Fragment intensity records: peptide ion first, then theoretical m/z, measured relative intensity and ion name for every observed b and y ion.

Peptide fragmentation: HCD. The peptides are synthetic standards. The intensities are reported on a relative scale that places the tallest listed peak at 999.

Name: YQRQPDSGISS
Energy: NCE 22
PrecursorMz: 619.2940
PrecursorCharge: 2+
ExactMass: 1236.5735
mz_array: [106.050, 193.082, 292.129, 306.166, 363.187, 394.688, 438.204, 448.230, 450.219, 466.715, 523.257, 537.762, 565.246, 566.773, 576.289, 662.299, 673.342, 788.369, 790.358, 875.401, 932.422, 946.459, 1045.506, 1074.517, 1132.538]
intensity_array: [24, 639, 146, 41, 34, 6, 15, 65, 64, 216, 999, 24, 6, 833, 218, 153, 10, 94, 26, 76, 210, 135, 517, 6, 9]
annotation: ["y1", "y2", "b2", "y3", "y4", "b6²⁺", "b7²⁺", "b3", "y5", "b8²⁺", "b9²⁺", "y10²⁺", "y6", "b10²⁺", "b4", "y7", "b5", "b6", "y8", "b7", "b8", "y9", "b9", "y10", "b10"]

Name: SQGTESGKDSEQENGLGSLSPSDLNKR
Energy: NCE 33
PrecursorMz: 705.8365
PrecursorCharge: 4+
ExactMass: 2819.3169
mz_array: [175.119, 216.098, 273.119, 303.214, 366.704, 374.167, 415.230, 417.257, 458.746, 515.288, 530.341, 553.733, 558.804, 587.315, 643.857, 645.368, 672.367, 729.389, 732.400, 744.368, 767.816, 773.379, 793.910, 816.393, 829.453, 869.083, 890.385, 916.485, 1023.490, 1029.569, 1106.460, 1116.601, 1159.565, 1173.622]
intensity_array: [107, 520, 104, 32, 26, 37, 561, 43, 292, 45, 148, 16, 66, 205, 41, 61, 136, 110, 153, 23, 32, 37, 39, 23, 999, 77, 22, 461, 30, 97, 23, 75, 19, 210]
annotation: ["y1", "b2", "b3", "y2", "y6²⁺", "b4", "y7²⁺", "y3", "y8²⁺", "y9²⁺", "y4", "b11²⁺", "y10²⁺", "y11²⁺", "y12²⁺", "y5", "y13²⁺", "y14²⁺", "y6", "y21³⁺", "b15²⁺", "y22³⁺", "y15²⁺", "y23³⁺", "y7", "y25³⁺", "b9", "y8", "y19²⁺", "y9", "b11", "y10", "y22²⁺", "y11"]

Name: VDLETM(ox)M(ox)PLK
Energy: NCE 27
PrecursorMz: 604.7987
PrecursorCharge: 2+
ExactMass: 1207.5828
mz_array: [147.113, 215.103, 260.197, 328.187, 357.250, 376.688, 441.209, 457.229, 497.751, 504.285, 555.264, 558.277, 651.320, 705.312, 752.368, 852.348, 881.411, 949.401, 994.495, 1062.485, 1109.522]
intensity_array: [171, 575, 23, 288, 233, 40, 44, 137, 520, 116, 63, 22, 209, 27, 999, 34, 738, 5, 437, 36, 327]
annotation: ["y1", "b2", "y2", "b3", "y3", "y6²⁺", "y7²⁺", "b4", "y8²⁺", "y4", "y9²⁺", "b5", "y5", "b6", "y6", "b7", "y7", "b8", "y8", "b9", "y9"]